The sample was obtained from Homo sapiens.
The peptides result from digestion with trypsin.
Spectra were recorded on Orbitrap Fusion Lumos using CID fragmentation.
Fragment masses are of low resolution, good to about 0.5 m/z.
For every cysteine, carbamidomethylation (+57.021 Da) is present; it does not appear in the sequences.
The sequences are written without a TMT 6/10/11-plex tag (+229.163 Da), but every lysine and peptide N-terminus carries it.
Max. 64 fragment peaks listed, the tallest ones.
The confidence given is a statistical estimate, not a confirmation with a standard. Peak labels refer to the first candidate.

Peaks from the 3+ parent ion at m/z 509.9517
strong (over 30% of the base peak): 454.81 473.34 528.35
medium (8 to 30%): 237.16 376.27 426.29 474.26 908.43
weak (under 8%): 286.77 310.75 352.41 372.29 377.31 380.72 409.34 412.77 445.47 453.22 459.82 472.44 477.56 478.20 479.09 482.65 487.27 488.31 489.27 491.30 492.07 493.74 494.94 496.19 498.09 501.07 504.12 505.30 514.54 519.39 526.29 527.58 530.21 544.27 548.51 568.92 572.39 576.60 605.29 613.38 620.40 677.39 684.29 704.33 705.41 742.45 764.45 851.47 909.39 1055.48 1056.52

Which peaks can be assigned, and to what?
237.16 (y2 2+ or b3 2+); 310.75 (y3 2+); 376.27 (y1); 377.31 (y1 isotope); 412.77 (y5 2+); 426.29 (b6 2+); 454.81 (b7 2+); 473.34 (y2); 474.26 (y2 isotope); 528.35 (b8 2+ or y7 2+); 620.40 (y3); 677.39 (y4); 704.33 (b5); 705.41 (b5 isotope); 851.47 (b6); 908.43 (b7); 909.39 (b7 isotope)

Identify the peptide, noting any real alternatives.
AATACFGFPK (99%)

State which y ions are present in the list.
y1, y2, y3, y4 and y5.

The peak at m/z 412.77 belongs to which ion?
What appears at m/z 412.77 is y5 2+, namely the last 5 residues (FGFPK), charge 2+.

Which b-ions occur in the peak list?
b5, b6 and b7.

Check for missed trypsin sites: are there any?
Zero missed sites.